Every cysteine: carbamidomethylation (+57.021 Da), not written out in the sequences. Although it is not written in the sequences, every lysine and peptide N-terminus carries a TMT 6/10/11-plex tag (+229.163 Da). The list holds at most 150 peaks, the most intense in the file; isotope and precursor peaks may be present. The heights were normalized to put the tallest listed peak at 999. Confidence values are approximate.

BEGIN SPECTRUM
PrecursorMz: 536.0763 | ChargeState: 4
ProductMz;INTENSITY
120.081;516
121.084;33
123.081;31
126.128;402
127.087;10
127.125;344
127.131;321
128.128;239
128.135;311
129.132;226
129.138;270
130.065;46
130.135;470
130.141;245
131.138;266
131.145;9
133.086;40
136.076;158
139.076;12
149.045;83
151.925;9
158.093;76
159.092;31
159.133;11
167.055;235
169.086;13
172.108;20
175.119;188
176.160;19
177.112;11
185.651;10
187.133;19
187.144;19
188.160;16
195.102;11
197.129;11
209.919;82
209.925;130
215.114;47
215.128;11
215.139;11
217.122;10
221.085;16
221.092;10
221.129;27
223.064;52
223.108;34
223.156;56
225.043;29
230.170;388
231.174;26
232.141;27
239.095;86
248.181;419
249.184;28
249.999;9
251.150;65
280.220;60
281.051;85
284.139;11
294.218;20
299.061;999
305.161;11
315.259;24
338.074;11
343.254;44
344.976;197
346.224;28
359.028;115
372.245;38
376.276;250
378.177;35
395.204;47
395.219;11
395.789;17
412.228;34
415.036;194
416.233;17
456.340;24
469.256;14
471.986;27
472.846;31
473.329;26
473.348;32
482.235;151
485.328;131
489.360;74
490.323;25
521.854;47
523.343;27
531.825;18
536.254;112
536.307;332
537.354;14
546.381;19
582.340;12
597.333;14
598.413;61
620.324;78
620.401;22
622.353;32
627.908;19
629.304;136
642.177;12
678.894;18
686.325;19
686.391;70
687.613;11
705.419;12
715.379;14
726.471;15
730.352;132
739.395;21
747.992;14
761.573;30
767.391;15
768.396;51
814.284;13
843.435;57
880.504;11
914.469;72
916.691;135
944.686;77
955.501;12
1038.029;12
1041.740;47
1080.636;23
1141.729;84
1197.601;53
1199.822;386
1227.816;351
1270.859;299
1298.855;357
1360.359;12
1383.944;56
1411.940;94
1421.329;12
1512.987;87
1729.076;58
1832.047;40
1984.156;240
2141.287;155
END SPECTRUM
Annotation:
- y1, 175.119
- y2, 232.141
- y3, 395.204
- y4, 482.235
- y5, 629.304
- y6, 730.352
- y7, 843.435
- y8, 914.469
- y10, 1197.601
- b1++, 294.218
- b2, 944.686
- b2++, 472.846
- b3, 1041.740
- b4, 1227.816
- b5, 1298.855
- b6, 1411.940
- b7, 1512.987
- y1-NH3, 158.093
- y2-NH3, 215.114
- y3-NH3, 378.177
- b7-H2O++, 747.992
- b9-H2O, 1729.076
- a2, 916.691
- a4, 1199.822
- a5, 1270.859
- a6, 1383.944
- precursor-NH3++++, 531.825
- precursor, 2141.287
- immonium F, 120.081
- immonium Y, 136.076
- immonium W, 159.092
- intact tag, 230.170
- tag reporter, 126.128
- tag reporter, 127.125
- tag reporter, 127.131
- tag reporter, 128.128
- tag reporter, 128.135
- tag reporter, 129.132
- tag reporter, 129.138
- tag reporter, 130.135
- tag reporter, 130.141
- tag reporter, 131.138
- tag reporter, 131.145
- immonium F iso1, 121.084
- intact tag iso1, 231.174
- b2++ iso1, 473.348
Call: KKPWALTFSYGR [0.99]
Modifications: only the fixed ones; Calculated mass: 2140.2766 Da; Precursor mass error: -0.2 ppm; Matched intensity: 57%; Bond coverage: 11 of 11; Observed mass: 2140.276 Da; Order not shown by the fragments: none

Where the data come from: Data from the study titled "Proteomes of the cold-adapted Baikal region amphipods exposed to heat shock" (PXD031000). The sample: organism: Eulimnogammarus cyaneus; material: whole body; mixed conditions: heat shock (24.6 °C, 24 h), control 6 °C before and after exposition, pooled reference. The digestion used trypsin. Measurements were performed with Q Exactive as the instrument. These are deconvoluted peaks, so an ion of higher charge, the precursor included, can appear at its 1+ m/z.